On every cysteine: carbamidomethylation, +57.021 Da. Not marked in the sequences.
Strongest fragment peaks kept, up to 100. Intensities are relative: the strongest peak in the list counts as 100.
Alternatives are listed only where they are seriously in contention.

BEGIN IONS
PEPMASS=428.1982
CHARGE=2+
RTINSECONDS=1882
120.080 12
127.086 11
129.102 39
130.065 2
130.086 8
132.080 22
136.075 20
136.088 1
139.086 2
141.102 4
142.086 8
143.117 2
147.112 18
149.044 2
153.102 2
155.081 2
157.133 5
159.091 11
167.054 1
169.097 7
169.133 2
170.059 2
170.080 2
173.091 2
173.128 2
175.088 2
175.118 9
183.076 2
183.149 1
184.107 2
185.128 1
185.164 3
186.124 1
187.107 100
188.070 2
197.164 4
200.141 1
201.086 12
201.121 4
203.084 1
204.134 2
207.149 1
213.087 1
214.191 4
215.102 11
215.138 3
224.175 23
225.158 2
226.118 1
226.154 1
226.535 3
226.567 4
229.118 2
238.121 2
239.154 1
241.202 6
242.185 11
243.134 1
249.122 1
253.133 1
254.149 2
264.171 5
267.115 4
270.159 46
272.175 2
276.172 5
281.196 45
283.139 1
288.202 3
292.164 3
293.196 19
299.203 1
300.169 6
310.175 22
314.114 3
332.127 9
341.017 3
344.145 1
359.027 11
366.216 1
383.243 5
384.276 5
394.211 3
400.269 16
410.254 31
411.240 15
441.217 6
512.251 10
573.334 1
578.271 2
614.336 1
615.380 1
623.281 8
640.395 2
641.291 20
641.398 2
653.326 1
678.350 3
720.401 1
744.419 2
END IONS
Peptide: DVEAMYK (prob. 99%)
Modified residues: none; Molecular formula: C37H58N8O13S; Mass error: -3.0 ppm; Matched intensity: 37%; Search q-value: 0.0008; Taxon: Fervidobacterium pennivorans; Neutral mass: 854.382 Da
Fragment annotation:
129.10 → y1-H2O
130.09 → y1-NH3
136.08 → immonium Y
147.11 → y1
187.11 → a2
215.10 → b2
292.16 → y2-H2O
310.18 → y2
314.11 → int EAM-H2O
332.13 → int EAM
344.15 → b3
441.22 → y3
512.25 → y4
623.28 → y5-H2O
641.29 → y5

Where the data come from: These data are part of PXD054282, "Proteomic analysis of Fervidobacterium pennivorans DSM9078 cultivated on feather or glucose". Sample: Fervidobacterium pennivorans DSM 9078. Experimental condition: strain: DSM 9078; genome: CP003260. Protease used: trypsin. Instrument used: Orbitrap Exploris 480.